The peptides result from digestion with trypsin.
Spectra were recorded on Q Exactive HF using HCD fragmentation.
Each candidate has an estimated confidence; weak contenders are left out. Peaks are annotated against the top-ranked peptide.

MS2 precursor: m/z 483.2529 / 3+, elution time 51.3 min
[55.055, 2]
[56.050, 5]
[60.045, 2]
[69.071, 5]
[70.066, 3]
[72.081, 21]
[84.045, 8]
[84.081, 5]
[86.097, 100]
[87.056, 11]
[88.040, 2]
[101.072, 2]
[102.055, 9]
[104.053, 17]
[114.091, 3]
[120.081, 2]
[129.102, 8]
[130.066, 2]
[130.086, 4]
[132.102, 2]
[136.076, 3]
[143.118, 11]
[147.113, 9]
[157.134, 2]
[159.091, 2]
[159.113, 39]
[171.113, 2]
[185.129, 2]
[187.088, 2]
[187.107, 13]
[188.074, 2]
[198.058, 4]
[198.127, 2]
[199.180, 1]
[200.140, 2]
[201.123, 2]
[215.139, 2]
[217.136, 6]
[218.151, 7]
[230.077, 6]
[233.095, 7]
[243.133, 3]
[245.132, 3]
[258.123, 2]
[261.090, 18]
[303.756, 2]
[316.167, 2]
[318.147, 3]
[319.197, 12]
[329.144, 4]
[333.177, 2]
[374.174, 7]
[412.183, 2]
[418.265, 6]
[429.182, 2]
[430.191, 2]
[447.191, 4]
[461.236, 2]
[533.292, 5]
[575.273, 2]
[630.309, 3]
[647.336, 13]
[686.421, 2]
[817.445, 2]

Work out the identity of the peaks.
86.097 = imm. L/I; 159.113 = a2; 72.081 = imm. V; 261.090 = int. ME; 104.053 = imm. M; 647.336 = y6; 187.107 = b2; 319.197 = y3; 143.118 = int. GI-CO; 87.056 = imm. N; 147.113 = y1; 102.055 = imm. E; 129.102 = y1-H2O; 84.045 = imm. E-H2O; 374.174 = int. MEL; 233.095 = int. ME-CO; 218.151 = y2; 230.077 = int. ND; 418.265 = y4; 84.081 = imm. K-NH3; 533.292 = y5; 447.191 = b4; 130.086 = y1-NH3; 329.144 = int. NDV; 318.147 = b3; 243.133 = int. EL; 630.309 = y6-NH3; 60.045 = a1; 430.191 = int. NDVT; 171.113 = int. GI; 429.182 = b4-H2O; 201.123 = y2-NH3; 215.139 = int. EL-CO; 157.134 = int. LA-CO; 185.129 = int. LA; 88.040 = imm. D; 200.140 = y2-H2O; 817.445 = y8

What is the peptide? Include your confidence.
SVMELAGINDVTAK 99%

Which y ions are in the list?
y1, y2, y3, y4, y5, y6 and y8.

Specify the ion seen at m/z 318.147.
m/z 318.147 represents b3, namely the first 3 residues (SVM), charge 1+.

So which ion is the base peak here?
The ion observed at m/z 86.097 is imm. L/I. It represents the immonium ion of leucine or isoleucine.

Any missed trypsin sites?
No.